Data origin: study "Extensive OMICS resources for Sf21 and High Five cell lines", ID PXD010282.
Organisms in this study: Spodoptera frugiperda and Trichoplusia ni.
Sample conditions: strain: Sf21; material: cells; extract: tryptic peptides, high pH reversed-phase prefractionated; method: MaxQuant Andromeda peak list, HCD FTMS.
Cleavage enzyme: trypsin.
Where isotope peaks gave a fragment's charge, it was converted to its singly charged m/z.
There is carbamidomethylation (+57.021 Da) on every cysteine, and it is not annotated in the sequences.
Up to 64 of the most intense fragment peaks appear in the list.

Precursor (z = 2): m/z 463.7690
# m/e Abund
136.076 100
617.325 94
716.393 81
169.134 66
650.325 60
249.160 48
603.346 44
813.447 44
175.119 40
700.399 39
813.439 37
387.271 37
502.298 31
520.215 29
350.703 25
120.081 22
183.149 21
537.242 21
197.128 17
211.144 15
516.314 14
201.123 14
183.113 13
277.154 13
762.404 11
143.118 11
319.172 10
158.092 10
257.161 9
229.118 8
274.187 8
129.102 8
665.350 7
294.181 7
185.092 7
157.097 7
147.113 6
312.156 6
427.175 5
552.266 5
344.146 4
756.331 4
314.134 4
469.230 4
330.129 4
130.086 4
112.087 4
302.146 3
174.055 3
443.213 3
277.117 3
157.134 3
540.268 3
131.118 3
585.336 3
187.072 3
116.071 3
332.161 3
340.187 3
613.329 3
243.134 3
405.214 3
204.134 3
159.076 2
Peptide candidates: {"LPVDDIVR": "firm"}
Formula: C41H71N11O13
Matched intensity: 37%
Bonds covered: 7 of 7
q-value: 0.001
Measured neutral mass: 925.523 Da
Peak labels: immonium R-NH3 at 112.09; y1-NH3 at 158.09; y1 at 175.12; a2 at 183.15; b2 at 211.14; y2-NH3 at 257.16; y2 at 274.19; PVD internal at 312.16; VDD internal at 330.13; DDI internal at 344.15; y3 at 387.27; VDDI internal at 443.21; y4 at 502.30; b5 at 540.27; y5 at 617.33; y6 at 716.39; y7 at 813.45